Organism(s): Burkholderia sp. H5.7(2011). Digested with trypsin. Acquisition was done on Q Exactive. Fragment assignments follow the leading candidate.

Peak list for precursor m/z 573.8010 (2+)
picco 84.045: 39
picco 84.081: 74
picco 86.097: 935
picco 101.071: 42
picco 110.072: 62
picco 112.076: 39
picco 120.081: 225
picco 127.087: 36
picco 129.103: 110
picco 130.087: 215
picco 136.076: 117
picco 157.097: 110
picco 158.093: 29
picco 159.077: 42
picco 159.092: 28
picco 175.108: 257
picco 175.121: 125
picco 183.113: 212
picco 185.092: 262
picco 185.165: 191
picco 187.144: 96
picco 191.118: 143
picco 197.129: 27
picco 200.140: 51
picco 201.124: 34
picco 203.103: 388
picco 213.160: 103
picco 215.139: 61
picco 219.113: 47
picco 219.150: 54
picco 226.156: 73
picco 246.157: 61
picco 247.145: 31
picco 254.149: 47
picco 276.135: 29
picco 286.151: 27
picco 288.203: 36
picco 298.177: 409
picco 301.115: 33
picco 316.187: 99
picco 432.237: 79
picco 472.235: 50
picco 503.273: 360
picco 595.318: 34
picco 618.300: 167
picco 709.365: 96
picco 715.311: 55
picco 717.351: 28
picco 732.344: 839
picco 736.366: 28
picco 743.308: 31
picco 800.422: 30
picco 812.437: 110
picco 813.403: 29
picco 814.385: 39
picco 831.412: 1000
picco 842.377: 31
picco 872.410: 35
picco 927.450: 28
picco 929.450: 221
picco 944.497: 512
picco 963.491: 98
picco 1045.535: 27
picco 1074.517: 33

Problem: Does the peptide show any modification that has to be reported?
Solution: Nope.

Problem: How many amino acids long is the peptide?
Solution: The peptide is 10 residues long.

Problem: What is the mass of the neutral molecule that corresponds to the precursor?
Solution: It is 1145.587 Da, since (m/z − 1.00728) × 2 gives that value.

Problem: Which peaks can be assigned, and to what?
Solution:
831.412: y7
86.097: Imm-L/I
732.344: y6
944.497: y8
298.177: b3-H2O
203.103: b2
503.273: y4
185.092: b2-H2O
175.108: a2
185.165: internal IV-CO
618.300: y5
175.121: y1
213.160: internal IV
316.187: b3
187.144: internal TI-CO
432.237: y3
246.157: y2
215.139: internal TI
715.311: y6-NH3
814.385: y7-NH3
301.115: internal NDA
813.403: y7-H2O
158.093: y1-NH3
159.092: Imm-W
1045.535: y9
197.129: internal TI-H2O

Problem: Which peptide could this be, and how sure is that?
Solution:
* TTIVNDAWAR	near certain

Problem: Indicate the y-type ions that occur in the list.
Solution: y1, y2, y3, y4, y5, y6, y7, y8 and y9.

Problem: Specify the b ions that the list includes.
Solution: b2 and b3.

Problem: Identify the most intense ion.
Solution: The signal at m/z 831.412 corresponds to y7, namely the last 7 residues (VNDAWAR), charge 1+.